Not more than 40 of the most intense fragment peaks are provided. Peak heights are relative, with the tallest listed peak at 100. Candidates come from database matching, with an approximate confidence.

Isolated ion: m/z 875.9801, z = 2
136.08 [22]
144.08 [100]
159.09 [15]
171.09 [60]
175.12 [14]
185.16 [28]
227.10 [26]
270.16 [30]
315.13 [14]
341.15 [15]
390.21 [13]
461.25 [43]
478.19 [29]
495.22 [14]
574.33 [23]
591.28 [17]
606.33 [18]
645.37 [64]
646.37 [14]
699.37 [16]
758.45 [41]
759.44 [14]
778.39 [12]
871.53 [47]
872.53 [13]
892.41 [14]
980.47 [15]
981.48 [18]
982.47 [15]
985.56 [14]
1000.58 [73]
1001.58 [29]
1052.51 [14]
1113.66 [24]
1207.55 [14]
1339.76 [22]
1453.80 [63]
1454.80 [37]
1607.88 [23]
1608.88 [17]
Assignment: no reliable match

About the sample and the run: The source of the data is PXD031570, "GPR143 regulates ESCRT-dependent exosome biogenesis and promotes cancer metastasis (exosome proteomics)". Derived from Homo sapiens. Sample details: strain: MCF7; material: exosomes. Which instrument? Q Exactive. Low-resolution MS/MS; allow 0.5 m/z on fragment masses.